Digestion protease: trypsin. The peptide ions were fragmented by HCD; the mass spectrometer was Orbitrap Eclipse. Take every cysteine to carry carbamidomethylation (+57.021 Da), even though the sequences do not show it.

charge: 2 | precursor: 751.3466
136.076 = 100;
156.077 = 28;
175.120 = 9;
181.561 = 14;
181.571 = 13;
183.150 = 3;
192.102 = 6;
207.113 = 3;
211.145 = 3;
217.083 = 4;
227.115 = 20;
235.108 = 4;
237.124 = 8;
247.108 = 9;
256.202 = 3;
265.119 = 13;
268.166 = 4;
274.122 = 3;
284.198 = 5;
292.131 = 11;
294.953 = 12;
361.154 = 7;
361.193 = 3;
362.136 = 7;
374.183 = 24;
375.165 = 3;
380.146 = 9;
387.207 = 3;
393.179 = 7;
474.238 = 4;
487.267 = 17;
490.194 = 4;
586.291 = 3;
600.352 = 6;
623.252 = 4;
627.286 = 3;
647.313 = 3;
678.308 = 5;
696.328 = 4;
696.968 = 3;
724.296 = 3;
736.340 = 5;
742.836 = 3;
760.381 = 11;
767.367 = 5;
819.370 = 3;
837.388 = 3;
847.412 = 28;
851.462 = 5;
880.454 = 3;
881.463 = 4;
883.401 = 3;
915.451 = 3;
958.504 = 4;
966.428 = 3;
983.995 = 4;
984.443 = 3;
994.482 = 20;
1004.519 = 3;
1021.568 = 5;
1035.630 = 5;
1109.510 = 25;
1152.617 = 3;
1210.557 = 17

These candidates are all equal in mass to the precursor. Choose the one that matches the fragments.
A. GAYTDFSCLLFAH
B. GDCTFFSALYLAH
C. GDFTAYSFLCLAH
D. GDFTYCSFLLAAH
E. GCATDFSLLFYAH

A fits best. b and y ion matches: 12 for A, 2 for B, 4 for C, 2 for D and 2 for E.

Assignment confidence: secure
Fragment matches:
  156.077 y1
  227.115 y2
  374.183 y3
  487.267 y4
  600.352 y5
  760.381 y6
  847.412 y7
  994.482 y8
  1109.510 y9
  1210.557 y10
  292.131 b3
  393.179 b4
  678.308 y11-H2O++
  274.122 b3-H2O
  375.165 b4-H2O
  490.194 b5-H2O
  724.296 b7-H2O
  742.836 prec-NH3++
  207.113 int(AY-CO)
  217.083 int(TD)
  235.108 int(AY)
  237.124 int(YT-CO)
  247.108 int(YT-H2O)
  265.119 int(YT)
  361.154 int(SCL)
  362.136 int(YTD-H2O)
  380.146 int(YTD)
  387.207 int(CLL)
  474.238 int(SCLL)
  136.076 immonium Y